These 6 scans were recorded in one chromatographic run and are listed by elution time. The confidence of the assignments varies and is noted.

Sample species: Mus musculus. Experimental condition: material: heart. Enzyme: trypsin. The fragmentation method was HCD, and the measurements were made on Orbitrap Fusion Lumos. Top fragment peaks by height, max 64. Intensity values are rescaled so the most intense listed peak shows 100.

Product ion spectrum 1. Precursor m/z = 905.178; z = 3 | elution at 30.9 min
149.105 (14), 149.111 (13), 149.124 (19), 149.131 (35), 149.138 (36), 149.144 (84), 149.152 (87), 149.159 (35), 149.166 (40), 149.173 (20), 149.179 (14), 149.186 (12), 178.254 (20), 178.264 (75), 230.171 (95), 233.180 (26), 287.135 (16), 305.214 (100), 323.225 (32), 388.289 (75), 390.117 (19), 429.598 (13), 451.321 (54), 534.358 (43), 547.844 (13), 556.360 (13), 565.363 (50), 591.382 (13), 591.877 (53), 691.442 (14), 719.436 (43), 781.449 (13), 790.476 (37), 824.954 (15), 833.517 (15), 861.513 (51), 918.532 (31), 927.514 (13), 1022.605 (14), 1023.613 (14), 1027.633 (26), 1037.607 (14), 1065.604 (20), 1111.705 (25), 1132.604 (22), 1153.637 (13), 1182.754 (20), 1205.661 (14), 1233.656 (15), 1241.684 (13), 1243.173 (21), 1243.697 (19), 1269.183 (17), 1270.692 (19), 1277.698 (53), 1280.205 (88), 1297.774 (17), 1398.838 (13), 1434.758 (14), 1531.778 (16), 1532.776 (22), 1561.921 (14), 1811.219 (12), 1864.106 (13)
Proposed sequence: K[TMTpro]TGQAAGFSYTDANK[TMTpro]NK[TMTpro], probability 99%
Matched intensity: 39%
Bonds covered: 14 of 16
Interpreted peaks:
149.105 14 ?
149.111 13 ?
149.124 19 ?
149.131 35 ?
149.138 36 ?
149.144 84 ?
149.152 87 ?
149.159 35 ?
149.166 40 ?
149.173 20 ?
149.179 14 ?
149.186 12 ?
178.254 20 ?
178.264 75 ?
230.171 95 ?
233.180 26 ?
287.135 16 int. TGQ
305.214 100 intact tag
323.225 32 ?
388.289 75 ?
390.117 19 ?
429.598 13 ?
451.321 54 y1
534.358 43 b2
547.844 13 y4-NH3(2+)
556.360 13 y4(2+)
565.363 50 y2
591.382 13 b3
591.877 53 y5(2+)
691.442 14 a4
719.436 43 b4
781.449 13 y8(2+)
790.476 37 b5
824.954 15 y9(2+)
833.517 15 a6
861.513 51 b6
918.532 31 b7
927.514 13 ?
1022.605 14 ?
1023.613 14 ?
1027.633 26 ?
1037.607 14 a8
1065.604 20 b8
1111.705 25 y4
1132.604 22 y16-NH3(2+)
1153.637 13 ?
1182.754 20 y5
1205.661 14 ?
1233.656 15 ?
1241.684 13 ?
1243.173 21 ?
1243.697 19 ?
1269.183 17 ?
1270.692 19 ?
1277.698 53 ?
1280.205 88 ?
1297.774 17 y6
1398.838 13 y7
1434.758 14 ?
1531.778 16 b12
1532.776 22 b12 13C
1561.921 14 ?
1811.219 12 ?
1864.106 13 ?

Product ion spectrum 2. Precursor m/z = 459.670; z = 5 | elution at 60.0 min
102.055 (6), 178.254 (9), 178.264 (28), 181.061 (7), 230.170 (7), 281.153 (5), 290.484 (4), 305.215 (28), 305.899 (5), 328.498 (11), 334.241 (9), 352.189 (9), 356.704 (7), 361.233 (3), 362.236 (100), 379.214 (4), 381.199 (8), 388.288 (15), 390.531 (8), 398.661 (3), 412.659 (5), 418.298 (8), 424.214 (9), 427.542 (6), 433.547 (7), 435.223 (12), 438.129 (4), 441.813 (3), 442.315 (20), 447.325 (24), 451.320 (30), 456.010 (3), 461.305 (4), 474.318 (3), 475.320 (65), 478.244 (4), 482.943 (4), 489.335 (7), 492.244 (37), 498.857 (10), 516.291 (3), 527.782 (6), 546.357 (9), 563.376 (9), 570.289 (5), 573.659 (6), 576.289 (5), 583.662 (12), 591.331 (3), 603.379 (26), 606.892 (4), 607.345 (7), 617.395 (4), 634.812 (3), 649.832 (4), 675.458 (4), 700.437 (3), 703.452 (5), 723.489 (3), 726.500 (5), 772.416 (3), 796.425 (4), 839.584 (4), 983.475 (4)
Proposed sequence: [TMTpro]-GLAGVENVSELK[TMTpro]K[TMTpro] plus a calcium ion in place of two protons (+37.947 Da), site not determined, probability 90%
Interpreted peaks:
102.055 6 immonium E
178.254 9 ?
178.264 28 ?
181.061 7 ?
230.170 7 ?
281.153 5 ?
290.484 4 ?
305.215 28 intact tag
305.899 5 ?
328.498 11 ?
334.241 9 a1
352.189 9 ?
356.704 7 ?
361.233 3 ?
362.236 100 b1
379.214 4 ?
381.199 8 ?
388.288 15 ?
390.531 8 ?
398.661 3 ?
412.659 5 ?
418.298 8 ?
424.214 9 ?
427.542 6 ?
433.547 7 ?
435.223 12 ?
438.129 4 int. GVE[Cation:Ca]N
441.813 3 ?
442.315 20 y2(2+)
447.325 24 a2
451.320 30 y1
456.010 3 ?
461.305 4 ?
474.318 3 ?
475.320 65 b2
478.244 4 ?
482.943 4 ?
489.335 7 ?
492.244 37 ?
498.857 10 y3(2+)
516.291 3 ?
527.782 6 ?
546.357 9 b3
563.376 9 y4(2+)
570.289 5 ?
573.659 6 ?
576.289 5 ?
583.662 12 y10(3+)
591.331 3 ?
603.379 26 b4
606.892 4 y5(2+)
607.345 7 y11(3+)
617.395 4 ?
634.812 3 ?
649.832 4 ?
675.458 4 ?
700.437 3 ?
703.452 5 ?
723.489 3 ?
726.500 5 ?
772.416 3 ?
796.425 4 ?
839.584 4 ?
983.475 4 b7

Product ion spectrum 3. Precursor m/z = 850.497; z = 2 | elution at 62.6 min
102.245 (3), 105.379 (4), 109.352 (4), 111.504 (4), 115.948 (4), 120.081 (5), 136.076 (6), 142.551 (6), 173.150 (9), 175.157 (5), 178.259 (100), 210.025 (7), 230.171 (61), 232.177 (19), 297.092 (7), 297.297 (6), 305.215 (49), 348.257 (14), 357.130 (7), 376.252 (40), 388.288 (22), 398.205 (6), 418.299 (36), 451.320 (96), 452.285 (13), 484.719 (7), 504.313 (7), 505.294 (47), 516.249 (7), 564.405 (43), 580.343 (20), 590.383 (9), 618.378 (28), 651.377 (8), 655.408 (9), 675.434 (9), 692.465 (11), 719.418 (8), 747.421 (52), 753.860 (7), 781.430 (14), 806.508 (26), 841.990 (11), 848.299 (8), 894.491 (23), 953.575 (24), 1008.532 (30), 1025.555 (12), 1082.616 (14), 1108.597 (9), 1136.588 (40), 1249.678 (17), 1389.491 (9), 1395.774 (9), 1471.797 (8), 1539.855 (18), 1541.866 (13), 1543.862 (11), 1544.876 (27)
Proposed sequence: [TMTpro]-AQ[Deamidated]LEFNQIK[TMTpro], probability 99%
Matched intensity: 53%
Bonds covered: 8 of 8
Interpreted peaks:
102.245 3 ?
105.379 4 ?
109.352 4 ?
111.504 4 ?
115.948 4 ?
120.081 5 immonium F
136.076 6 ?
142.551 6 ?
173.150 9 ?
175.157 5 ?
178.259 100 ?
210.025 7 ?
230.171 61 ?
232.177 19 ?
297.092 7 ?
297.297 6 ?
305.215 49 intact tag
348.257 14 a1
357.130 7 ?
376.252 40 b1
388.288 22 ?
398.205 6 ?
418.299 36 ?
451.320 96 y1
452.285 13 ?
484.719 7 ?
504.313 7 ?
505.294 47 b2
516.249 7 ?
564.405 43 y2
580.343 20 ?
590.383 9 a3
618.378 28 b3
651.377 8 ?
655.408 9 ?
675.434 9 y3-NH3
692.465 11 y3
719.418 8 ?
747.421 52 b4
753.860 7 ?
781.430 14 ?
806.508 26 y4
841.990 11 prec-NH3(2+)
848.299 8 ?
894.491 23 b5
953.575 24 y5
1008.532 30 b6
1025.555 12 ?
1082.616 14 y6
1108.597 9 a7
1136.588 40 b7
1249.678 17 b8
1389.491 9 ?
1395.774 9 ?
1471.797 8 ?
1539.855 18 ?
1541.866 13 ?
1543.862 11 ?
1544.876 27 ?

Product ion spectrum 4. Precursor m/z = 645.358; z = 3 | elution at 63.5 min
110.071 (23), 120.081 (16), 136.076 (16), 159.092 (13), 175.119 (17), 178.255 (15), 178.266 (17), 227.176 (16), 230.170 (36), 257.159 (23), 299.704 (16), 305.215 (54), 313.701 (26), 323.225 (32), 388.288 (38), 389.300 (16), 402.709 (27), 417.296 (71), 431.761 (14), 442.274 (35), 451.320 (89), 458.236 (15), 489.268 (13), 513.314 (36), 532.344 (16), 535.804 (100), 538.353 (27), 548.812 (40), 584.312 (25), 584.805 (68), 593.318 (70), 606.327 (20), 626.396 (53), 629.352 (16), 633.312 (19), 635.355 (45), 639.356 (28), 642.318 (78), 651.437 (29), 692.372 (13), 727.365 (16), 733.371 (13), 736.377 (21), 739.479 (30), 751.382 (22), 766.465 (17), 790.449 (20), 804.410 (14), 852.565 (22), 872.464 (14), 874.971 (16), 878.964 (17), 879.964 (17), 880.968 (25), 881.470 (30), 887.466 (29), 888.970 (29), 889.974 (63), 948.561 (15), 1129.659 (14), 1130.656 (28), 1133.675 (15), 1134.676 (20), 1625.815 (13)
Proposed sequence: [TMTpro]-HALIIYDDLSK[TMTpro] with a calcium ion in place of two protons (+37.947 Da); the site is not settled, probability 90%
Interpreted peaks:
110.071 23 immonium H
120.081 16 ?
136.076 16 immonium Y
159.092 13 ?
175.119 17 ?
178.255 15 ?
178.266 17 ?
227.176 16 ?
230.170 36 ?
257.159 23 b2(2+)
299.704 16 ?
305.215 54 intact tag
313.701 26 b3(2+)
323.225 32 ?
388.288 38 ?
389.300 16 ?
402.709 27 y4(2+)
417.296 71 ?
431.761 14 ?
442.274 35 b1
451.320 89 y1
458.236 15 ?
489.268 13 ?
513.314 36 b2
532.344 16 ?
535.804 100 ?
538.353 27 y2
548.812 40 ?
584.312 25 ?
584.805 68 ?
593.318 70 ?
606.327 20 ?
626.396 53 b3
629.352 16 ?
633.312 19 b8-H2O(2+)
635.355 45 ?
639.356 28 prec-H2O(3+)
642.318 78 b8(2+)
651.437 29 y3
692.372 13 ?
727.365 16 ?
733.371 13 b10-H2O(2+)
736.377 21 ?
739.479 30 b4
751.382 22 ?
766.465 17 ?
790.449 20 ?
804.410 14 y4
852.565 22 b5
872.464 14 ?
874.971 16 ?
878.964 17 ?
879.964 17 ?
880.968 25 ?
881.470 30 ?
887.466 29 ?
888.970 29 ?
889.974 63 ?
948.561 15 ?
1129.659 14 ?
1130.656 28 b7
1133.675 15 ?
1134.676 20 ?
1625.815 13 ?

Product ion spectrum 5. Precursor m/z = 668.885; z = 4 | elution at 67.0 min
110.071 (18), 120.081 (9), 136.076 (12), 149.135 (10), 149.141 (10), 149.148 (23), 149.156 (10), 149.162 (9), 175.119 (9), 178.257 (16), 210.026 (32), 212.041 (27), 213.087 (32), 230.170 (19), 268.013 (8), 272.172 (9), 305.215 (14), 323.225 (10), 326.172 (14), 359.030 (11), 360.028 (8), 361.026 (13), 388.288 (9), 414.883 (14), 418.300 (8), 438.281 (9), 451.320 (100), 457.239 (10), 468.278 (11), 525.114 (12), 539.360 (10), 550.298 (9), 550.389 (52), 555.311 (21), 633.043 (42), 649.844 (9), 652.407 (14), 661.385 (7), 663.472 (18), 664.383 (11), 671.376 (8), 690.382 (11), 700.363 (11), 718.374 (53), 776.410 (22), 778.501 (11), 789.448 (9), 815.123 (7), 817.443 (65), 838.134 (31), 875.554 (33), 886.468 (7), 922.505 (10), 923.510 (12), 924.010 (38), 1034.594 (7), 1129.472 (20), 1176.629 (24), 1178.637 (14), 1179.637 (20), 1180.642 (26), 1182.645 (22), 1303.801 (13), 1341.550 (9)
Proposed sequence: no reliable match

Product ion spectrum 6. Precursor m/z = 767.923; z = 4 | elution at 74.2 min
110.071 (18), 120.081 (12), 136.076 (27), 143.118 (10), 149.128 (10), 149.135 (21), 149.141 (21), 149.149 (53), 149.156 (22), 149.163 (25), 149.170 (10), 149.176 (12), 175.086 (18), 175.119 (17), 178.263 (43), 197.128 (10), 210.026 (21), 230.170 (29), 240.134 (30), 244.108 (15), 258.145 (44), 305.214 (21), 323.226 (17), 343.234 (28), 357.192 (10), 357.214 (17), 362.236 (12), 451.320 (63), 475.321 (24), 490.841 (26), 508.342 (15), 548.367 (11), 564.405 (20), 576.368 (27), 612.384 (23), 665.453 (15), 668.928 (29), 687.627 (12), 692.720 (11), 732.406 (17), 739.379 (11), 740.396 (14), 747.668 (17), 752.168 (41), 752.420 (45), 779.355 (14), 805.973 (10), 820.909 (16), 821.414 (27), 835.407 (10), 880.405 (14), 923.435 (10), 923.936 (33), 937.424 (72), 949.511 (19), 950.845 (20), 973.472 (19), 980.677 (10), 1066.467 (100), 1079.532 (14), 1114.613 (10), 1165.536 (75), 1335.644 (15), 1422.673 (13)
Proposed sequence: [TMTpro]-GITW[Oxidation]GEDTLM[Oxidation]EYLENPK[TMTpro]K[TMTpro], probability 35%
Interpreted peaks:
110.071 18 ?
120.081 12 ?
136.076 27 immonium Y
143.118 10 ?
149.128 10 ?
149.135 21 ?
149.141 21 ?
149.149 53 ?
149.156 22 ?
149.163 25 ?
149.170 10 ?
149.176 12 ?
175.086 18 ?
175.119 17 ?
178.263 43 ?
197.128 10 ?
210.026 21 ?
230.170 29 ?
240.134 30 ?
244.108 15 ?
258.145 44 ?
305.214 21 intact tag
323.226 17 ?
343.234 28 ?
357.192 10 ?
357.214 17 ?
362.236 12 b1
451.320 63 y1
475.321 24 b2
490.841 26 y3(2+)
508.342 15 ?
548.367 11 ?
564.405 20 ?
576.368 27 b3
612.384 23 y5(2+)
665.453 15 ?
668.928 29 y6(2+)
687.627 12 ?
692.720 11 ?
732.406 17 ?
739.379 11 ?
740.396 14 ?
747.668 17 ?
752.168 41 ?
752.420 45 ?
779.355 14 ?
805.973 10 y8-H2O(2+)
820.909 16 ?
821.414 27 ?
835.407 10 ?
880.405 14 ?
923.435 10 ?
923.936 33 ?
937.424 72 ?
949.511 19 ?
950.845 20 ?
973.472 19 ?
980.677 10 y3
1066.467 100 ?
1079.532 14 b7
1114.613 10 ?
1165.536 75 ?
1335.644 15 ?
1422.673 13 ?